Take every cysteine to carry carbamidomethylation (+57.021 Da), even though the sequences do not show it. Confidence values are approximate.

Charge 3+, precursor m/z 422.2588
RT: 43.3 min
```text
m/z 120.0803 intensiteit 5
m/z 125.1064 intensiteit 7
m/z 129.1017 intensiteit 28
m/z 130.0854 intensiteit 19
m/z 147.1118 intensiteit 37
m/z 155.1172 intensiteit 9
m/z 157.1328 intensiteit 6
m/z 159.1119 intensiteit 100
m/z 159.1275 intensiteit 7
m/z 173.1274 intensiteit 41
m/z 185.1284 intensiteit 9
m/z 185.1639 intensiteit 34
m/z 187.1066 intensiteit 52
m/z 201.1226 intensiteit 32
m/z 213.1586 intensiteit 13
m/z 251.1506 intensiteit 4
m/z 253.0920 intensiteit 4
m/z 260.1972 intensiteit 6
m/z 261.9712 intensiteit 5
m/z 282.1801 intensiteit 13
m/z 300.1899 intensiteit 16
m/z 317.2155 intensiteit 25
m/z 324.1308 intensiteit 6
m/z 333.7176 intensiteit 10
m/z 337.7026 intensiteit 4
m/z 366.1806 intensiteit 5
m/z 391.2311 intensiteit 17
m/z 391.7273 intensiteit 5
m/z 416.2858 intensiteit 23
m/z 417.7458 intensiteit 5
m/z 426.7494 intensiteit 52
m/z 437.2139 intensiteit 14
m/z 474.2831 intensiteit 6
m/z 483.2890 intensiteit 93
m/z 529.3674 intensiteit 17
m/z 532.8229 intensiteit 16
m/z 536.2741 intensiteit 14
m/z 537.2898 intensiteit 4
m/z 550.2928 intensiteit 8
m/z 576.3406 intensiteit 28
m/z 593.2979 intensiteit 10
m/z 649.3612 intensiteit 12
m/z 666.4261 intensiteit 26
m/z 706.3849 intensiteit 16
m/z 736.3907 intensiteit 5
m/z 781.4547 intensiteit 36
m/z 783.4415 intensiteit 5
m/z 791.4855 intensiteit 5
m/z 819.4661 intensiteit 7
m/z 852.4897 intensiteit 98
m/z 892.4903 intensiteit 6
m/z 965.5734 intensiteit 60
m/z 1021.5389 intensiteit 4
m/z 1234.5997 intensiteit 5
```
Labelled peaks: 147.11: y1; 260.20: y2; 317.22: y3; 159.11: y3²⁺; 416.29: y4; 529.37: y5; 666.43: y6; 333.72: y6²⁺; 781.45: y7; 391.23: y7²⁺; 852.49: y8; 426.75: y8²⁺; 965.57: y9; 483.29: y9²⁺; 532.82: y10²⁺; 576.34: y11²⁺; 201.12: b2; 300.19: b3; 736.39: b7; 129.10: y1-H2O; 130.09: y1-NH3; 417.75: y8-H2O²⁺; 474.28: y9-H2O²⁺; 282.18: b3-H2O; 173.13: a2; 157.13: int(LA-CO); 185.13: int(LA); 185.16: int(VL-CO); 187.11: int(SV); 213.16: int(VL); 251.15: int(HL); 253.09: int(DH); 324.13: int(ADH); 437.21: int(LADH)
Peptide candidates:
  LSVLADHLVGLK, very strong
Precursor mass error: -0.4 ppm
Share of listed intensity explained: 87%
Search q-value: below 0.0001
Precursor neutral mass: 1263.755 Da
Stretches of unproven order: none

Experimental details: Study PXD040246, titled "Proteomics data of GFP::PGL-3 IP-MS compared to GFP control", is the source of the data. Organism: Caenorhabditis elegans. For digestion, trypsin was used. Acquisition: HCD on Orbitrap Exploris 480.